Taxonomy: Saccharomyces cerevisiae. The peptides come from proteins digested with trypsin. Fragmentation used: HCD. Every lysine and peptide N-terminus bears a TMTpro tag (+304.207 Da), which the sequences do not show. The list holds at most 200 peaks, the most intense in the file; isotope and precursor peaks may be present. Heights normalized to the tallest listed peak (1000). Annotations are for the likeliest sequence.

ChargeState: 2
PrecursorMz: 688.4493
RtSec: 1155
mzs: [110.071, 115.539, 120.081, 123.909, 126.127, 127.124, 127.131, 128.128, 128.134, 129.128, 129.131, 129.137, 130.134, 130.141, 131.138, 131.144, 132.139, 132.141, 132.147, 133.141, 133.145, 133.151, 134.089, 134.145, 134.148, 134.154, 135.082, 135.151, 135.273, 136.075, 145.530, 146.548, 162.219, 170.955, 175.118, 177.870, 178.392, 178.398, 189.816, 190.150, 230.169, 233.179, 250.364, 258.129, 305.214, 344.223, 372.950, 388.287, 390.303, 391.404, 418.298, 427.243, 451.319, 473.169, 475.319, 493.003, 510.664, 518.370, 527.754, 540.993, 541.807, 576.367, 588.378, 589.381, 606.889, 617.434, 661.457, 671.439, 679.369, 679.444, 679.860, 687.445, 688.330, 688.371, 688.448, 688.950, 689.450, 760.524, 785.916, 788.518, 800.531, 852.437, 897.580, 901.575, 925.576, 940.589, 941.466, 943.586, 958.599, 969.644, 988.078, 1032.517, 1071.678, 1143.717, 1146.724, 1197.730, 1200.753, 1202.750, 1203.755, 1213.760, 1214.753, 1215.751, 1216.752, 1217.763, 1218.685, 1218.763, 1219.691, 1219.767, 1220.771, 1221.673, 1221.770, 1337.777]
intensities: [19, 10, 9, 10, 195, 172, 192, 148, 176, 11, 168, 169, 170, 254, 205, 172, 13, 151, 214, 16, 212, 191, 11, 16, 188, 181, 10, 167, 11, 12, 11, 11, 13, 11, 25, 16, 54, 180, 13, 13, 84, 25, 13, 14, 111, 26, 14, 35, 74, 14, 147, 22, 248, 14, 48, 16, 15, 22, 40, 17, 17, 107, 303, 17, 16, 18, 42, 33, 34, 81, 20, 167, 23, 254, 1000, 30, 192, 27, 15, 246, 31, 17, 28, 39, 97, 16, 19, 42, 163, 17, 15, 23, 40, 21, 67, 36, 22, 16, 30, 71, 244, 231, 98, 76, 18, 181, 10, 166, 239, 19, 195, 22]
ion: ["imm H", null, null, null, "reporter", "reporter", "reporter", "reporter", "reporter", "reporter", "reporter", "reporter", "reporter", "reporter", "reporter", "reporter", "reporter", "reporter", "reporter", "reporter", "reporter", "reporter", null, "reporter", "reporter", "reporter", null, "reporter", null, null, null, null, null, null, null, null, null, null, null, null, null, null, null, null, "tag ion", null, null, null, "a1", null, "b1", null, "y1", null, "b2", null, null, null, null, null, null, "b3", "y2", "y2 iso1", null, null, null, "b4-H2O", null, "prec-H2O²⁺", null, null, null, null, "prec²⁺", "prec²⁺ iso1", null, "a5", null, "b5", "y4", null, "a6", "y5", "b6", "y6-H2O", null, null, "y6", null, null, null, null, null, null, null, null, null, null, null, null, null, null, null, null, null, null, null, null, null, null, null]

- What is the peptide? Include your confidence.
  IGTIVHK
Assignment confidence: 95%